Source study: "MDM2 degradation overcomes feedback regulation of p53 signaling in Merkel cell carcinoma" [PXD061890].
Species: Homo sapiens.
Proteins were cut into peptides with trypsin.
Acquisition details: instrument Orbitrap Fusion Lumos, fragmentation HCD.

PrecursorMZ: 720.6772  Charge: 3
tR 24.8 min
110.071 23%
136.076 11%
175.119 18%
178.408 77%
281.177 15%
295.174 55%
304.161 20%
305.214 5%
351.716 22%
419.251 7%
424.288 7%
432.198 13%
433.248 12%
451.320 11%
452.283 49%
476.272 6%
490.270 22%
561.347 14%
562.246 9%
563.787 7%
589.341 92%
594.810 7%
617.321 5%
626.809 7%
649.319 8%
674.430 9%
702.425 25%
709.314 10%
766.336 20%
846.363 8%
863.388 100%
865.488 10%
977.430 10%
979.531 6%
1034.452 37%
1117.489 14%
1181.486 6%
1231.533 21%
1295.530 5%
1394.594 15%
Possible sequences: {"[+304.2071]-FHIYNM[+15.9949]GNPGFEEER": "99%"}
PTMs: a TMTpro tag on the N-terminus and oxidation on M6
Elemental formula: C90[13C]7H139N23[15N]2O29S
Share of listed intensity explained: 84%
Bonds covered: 13 of 14
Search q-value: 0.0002
Protein: G protein-coupled receptor kinase 5 (GRK5, P34947)
Location: 273-287
Order not fixed by the main ion series: none
Annotation:
  863.388 y_7
  589.341 b_2
  295.174 b_2(2+)
  452.283 b_1
  1034.452 y_9
  702.425 b_3
  110.071 imm. H
  490.270 b_5(2+)
  351.716 b_3(2+)
  1231.533 y_11-64
  766.336 y_6
  304.161 y_2
  175.119 y_1
  1394.594 y_12-64
  561.347 a_2
  1117.489 y_10-64
  432.198 y_7(2+)
  433.248 b_4(2+)
  136.076 imm. Y
  709.314 y_5
  865.488 b_4
  977.430 y_8
  674.430 a_3
  562.246 y_4
  649.319 b_8(2+)
  846.363 y_7-17
  424.288 a_1
  563.787 b_6(2+)
  979.531 b_5
  1181.486 y_10
  305.214 whole tag
  1295.530 y_11